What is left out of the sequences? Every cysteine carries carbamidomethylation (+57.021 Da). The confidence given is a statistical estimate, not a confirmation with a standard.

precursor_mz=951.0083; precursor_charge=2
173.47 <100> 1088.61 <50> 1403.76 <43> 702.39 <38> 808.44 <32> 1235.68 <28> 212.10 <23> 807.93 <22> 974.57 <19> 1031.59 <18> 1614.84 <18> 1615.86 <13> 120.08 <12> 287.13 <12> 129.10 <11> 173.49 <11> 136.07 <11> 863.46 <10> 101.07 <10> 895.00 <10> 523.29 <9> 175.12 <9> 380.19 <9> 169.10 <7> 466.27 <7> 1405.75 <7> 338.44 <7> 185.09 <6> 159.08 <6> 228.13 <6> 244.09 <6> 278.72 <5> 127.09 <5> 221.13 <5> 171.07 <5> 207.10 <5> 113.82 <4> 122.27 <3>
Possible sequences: {"SAQPNPAFGGPAGLLGPPPR": 0.99}
Calculated mass: 1899.9955 Da; Precursor error: +3.4 ppm; Bonds covered: 10 of 19; Taxon: Labeo rohita; Measured neutral mass: 1900.002 Da
Ions assigned: [(101.07, "immonium Q"), (120.08, "immonium F"), (159.08, "b2"), (169.10, "int(PA)"), (175.12, "y1"), (212.10, "int(PN)"), (287.13, "b3"), (380.19, "int(PNPA)"), (466.27, "y4"), (523.29, "y5"), (702.39, "y15++"), (807.93, "y17++"), (808.44, "y17++ isotope"), (974.57, "y10"), (1031.59, "y11"), (1088.61, "y12"), (1235.68, "y13"), (1403.76, "y15")]

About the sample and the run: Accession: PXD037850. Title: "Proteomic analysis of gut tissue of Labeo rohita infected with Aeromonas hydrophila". Source species: Labeo rohita. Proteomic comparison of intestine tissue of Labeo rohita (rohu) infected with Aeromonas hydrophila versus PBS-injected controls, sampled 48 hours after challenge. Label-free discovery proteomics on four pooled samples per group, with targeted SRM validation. Experimental condition: material: intestine tissue; treatment: vehicle (PBS injection); time: 48 hours post infection. Cleavage enzyme: trypsin. The spectra come from Orbitrap Fusion, and fragmentation was by HCD.